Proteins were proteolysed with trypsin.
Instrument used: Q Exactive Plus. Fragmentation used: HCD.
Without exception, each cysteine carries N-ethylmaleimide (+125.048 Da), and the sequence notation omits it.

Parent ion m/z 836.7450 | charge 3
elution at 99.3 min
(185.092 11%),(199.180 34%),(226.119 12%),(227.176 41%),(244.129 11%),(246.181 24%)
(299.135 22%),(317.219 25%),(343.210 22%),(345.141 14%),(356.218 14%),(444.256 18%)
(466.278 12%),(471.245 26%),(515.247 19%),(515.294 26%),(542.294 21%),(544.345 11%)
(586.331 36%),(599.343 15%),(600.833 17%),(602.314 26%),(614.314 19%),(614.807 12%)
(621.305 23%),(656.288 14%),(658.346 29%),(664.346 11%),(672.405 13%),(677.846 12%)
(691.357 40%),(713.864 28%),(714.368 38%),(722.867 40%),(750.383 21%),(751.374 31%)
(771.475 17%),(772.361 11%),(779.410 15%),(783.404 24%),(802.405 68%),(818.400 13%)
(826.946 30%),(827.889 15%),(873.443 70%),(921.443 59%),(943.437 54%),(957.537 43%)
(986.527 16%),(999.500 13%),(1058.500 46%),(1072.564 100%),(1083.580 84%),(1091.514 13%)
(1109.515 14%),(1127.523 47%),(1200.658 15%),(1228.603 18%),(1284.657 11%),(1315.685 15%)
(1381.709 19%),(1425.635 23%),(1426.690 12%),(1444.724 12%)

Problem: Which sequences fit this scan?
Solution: STVKADPDEPSPSNPLASEAATPAR
Estimated confidence: 0.99

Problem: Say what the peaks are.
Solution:
226.119 internal-AAT-H2O
244.129 internal-AAT
299.135 internal-PSN
343.210 y3
444.256 y4
515.294 y5
542.294 y11 2+
586.331 y6
602.314 b6
691.357 y14 2+
783.404 y16 2+
802.405 y8
818.400 b16 2+
873.443 y9
943.437 b9
986.527 y10
1083.580 y11
1109.515 b11-H2O
1127.523 b11
1284.657 y13
1381.709 y14

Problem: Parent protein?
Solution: Aspartyl-tRNA synthetase, mitochondrial, isoform D (AspRS-m, M9PDL2), residues 1106 to 1130.

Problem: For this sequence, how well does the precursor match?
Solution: Error in ppm: -0.3 (calculated m/z 836.7453).

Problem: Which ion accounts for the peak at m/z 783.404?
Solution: You are looking at y16 2+ at m/z 783.404, which corresponds to the last 16 residues (PSPSNPLASEAATPAR), charge 2+.

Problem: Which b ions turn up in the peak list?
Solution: b6, b9, b11 and b16.